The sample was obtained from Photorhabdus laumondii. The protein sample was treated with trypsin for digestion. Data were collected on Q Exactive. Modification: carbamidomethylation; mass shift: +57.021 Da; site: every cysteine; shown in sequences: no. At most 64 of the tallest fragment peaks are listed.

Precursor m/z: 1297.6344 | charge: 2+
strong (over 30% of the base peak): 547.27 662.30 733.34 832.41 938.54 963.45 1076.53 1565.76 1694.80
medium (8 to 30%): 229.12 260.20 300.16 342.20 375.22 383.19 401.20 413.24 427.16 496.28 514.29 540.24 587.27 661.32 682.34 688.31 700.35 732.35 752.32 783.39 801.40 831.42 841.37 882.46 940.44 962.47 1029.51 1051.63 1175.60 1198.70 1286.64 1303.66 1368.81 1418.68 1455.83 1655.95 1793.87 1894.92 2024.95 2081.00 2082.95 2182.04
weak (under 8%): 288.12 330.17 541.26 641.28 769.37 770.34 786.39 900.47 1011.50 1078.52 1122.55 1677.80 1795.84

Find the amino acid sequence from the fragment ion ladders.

Precursor m/z 1297.6344 at 2+ works out to 2593.254 Da neutral mass.

From a start of water plus a proton (19.018), the y ions read from the C-terminal end:
y2 260.20: +241.18 = maybe K + L/I; order not shown
y3 375.22: +115.02 = D
y5 547.27: +172.05 = maybe D + G; order not shown
y6 662.30: +115.03 = a gap consistent with D
y7 733.34: +71.04 = A
y8 832.41: +99.07 = V
y9 963.45: +131.04 = M
y10 1076.53: +113.08 = L/I
y11 1175.60: +99.07 = V
y12 1303.66: +128.06 = Q
y13 1418.68: +115.02 = D
y14 1565.76: +147.08 = F
y15 1694.80: +129.04 = E
y16 1793.87: +99.07 = V
y17 1894.92: +101.05 = T
y? 2081.00: +186.08 = maybe W, or A + D, or E + G; order not shown
y? 2182.04: +101.04 = T
From the final y ion to the whole peptide (MH+): 412.22 = a gap that this step does not resolve

b ladder, read from the N-terminal end, beginning with a proton (1.007):
b2 229.12: +228.11 = maybe D + L/I, or E + V, or M + P; order not shown
b3 342.20: +113.08 = L/I
b4 413.24: +71.04 = A
b5 514.29: +101.05 = T
b? 700.35: +186.06 = maybe W, or A + D, or E + G; order not shown
b? 801.40: +101.05 = T
b? 900.47: +99.07 = V
b? 1029.51: +129.04 = E

Result: {228.11}LAT{186.06}TVEFDQVLMVA{115.03}{172.05}D{241.18}, incomplete where a mass is shown. Leu and Ile weigh the same, so both are written L.

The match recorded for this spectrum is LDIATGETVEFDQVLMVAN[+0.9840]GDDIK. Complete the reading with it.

228.11 = LD (calculated 228.111)
186.06 = GE (calculated 186.064)
115.03 = N[+0.9840] (calculated 115.027)
172.05 = GD (calculated 172.048)
241.18 = IK (calculated 241.179)
Its calculated mass is 2593.247 Da, and the precursor gives 2593.254.

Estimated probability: 99%
Ions assigned:
m/z 229.12: b2
m/z 260.20: y2
m/z 288.12: int(TGE)
m/z 300.16: int(DIA)
m/z 330.17: int(ETV)
m/z 342.20: b3
m/z 375.22: y3
m/z 401.20: int(DIAT)
m/z 413.24: b4
m/z 496.28: b5-H2O
m/z 514.29: b5
m/z 547.27: y5
m/z 662.30: y6
m/z 682.34: b7-H2O
m/z 700.35: b7
m/z 733.34: y7
m/z 783.39: y14++
m/z 801.40: b8
m/z 832.41: y8
m/z 882.46: b9-H2O
m/z 900.47: b9
m/z 963.45: y9
m/z 1011.50: b10-H2O
m/z 1029.51: b10
m/z 1076.53: y10
m/z 1175.60: y11
m/z 1286.64: y12-NH3
m/z 1303.66: y12
m/z 1418.68: y13
m/z 1565.76: y14
m/z 1694.80: y15
m/z 1793.87: y16
m/z 1894.92: y17
m/z 2081.00: y19
m/z 2182.04: y20